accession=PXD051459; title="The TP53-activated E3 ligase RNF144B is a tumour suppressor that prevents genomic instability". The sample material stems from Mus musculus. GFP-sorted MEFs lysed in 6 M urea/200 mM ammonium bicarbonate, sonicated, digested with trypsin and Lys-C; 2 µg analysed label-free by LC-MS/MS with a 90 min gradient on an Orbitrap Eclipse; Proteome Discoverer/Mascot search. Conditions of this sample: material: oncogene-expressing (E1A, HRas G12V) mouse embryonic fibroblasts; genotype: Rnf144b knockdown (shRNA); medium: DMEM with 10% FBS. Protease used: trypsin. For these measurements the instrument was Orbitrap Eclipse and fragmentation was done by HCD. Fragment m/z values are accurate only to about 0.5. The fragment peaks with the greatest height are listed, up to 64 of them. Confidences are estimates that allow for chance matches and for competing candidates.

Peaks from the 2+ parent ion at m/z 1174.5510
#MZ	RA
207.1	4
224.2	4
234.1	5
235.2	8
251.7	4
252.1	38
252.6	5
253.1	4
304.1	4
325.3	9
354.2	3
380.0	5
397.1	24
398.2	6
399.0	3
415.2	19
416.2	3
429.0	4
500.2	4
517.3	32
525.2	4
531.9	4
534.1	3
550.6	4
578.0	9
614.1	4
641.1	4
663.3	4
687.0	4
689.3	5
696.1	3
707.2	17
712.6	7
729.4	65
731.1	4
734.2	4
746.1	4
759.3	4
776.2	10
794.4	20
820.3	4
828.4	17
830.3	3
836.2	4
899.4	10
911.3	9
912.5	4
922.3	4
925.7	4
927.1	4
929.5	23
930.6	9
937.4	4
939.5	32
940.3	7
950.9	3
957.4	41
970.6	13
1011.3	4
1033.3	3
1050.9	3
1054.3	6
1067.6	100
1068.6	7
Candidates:
- HNYYESYPLNPAAVPDNVER: 99%
PTMs: none
Share of listed intensity explained: 74%
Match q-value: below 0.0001
Protein match: Bifunctional arginine demethylase and lysyl-hydroxylase JMJD6 (Jmjd6, Q9ERI5)
Species: Mus musculus
Measured neutral mass: 2347.087 Da
Stretches of unproven order: H1-N2, Y4-E5, L9-N10, P15-D16, N17-V18, E19-R20
Peaks accounted for: 224.2 -> a2; 234.1 -> b2-H2O; 235.2 -> b2-NH3; 252.1 -> b2; 304.1 -> y2; 397.1 -> b3-H2O; 415.2 -> b3; 416.2 -> b3 iso1; 500.2 -> y4-NH3; 517.3 -> y4; 689.3 -> b5-H2O; 707.2 -> b5; 729.4 -> y6; 776.2 -> b6-H2O; 794.4 -> b6; 828.4 -> y7; 899.4 -> y8; 929.5 -> a7; 939.5 -> b7-H2O; 957.4 -> b7; 970.6 -> y9; 1054.3 -> b8; 1067.6 -> y10; 1068.6 -> y10 iso1